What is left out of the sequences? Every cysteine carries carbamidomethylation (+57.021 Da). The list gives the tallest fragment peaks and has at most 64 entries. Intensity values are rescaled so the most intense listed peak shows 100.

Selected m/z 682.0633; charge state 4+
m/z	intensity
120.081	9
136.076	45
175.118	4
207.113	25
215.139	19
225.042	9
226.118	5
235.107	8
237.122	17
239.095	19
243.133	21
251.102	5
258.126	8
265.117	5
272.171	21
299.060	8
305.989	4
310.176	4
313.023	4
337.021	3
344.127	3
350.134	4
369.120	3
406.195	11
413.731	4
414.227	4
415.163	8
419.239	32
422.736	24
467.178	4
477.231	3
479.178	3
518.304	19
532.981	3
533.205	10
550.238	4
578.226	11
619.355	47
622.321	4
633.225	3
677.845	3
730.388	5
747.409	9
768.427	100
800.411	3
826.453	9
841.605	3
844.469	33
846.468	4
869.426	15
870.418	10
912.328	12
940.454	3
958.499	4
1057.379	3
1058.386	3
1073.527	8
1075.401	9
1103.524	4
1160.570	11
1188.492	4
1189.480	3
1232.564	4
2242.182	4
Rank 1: SFDENGFDYLLTYSDNPQTVFPR (high)
Theoretical neutral mass: 2724.2344 Da
Precursor error: -3.8 ppm
Source protein: StAR-related lipid transfer protein 7, mitochondrial (STARD7, Q9NQZ5)
Organism: Homo sapiens
Observed mass: 2724.224 Da
Order not fixed by the main ion series: S1-F2, N5-D8, L11-Y13
Marked peaks: y1 = 175.118; y2 = 272.171; y3 = 419.239; y4 = 518.304; y5 = 619.355; y6 = 747.409; y7 = 844.469; y7++ = 422.736; y8 = 958.499; y9 = 1073.527; y10 = 1160.570; b2 = 235.107; b3 = 350.134; b4 = 479.178; b8 = 912.328; b9 = 1075.401; b10 = 1188.492; y6-NH3 = 730.388; y7-H2O = 826.453; y7-H2O++ = 413.731; y7-NH3++ = 414.227; b6-NH3 = 633.225; b9-H2O = 1057.379; b9-NH3 = 1058.386; a2 = 207.113; int LT = 215.139; int PQ = 226.118; int TY-CO = 237.122; int YS = 251.102; int TY = 265.117; int TYSD = 467.178; immonium F = 120.081; immonium Y = 136.076

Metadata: Origin (species): Homo sapiens. The proteins had been digested by trypsin. The fragmentation method was HCD.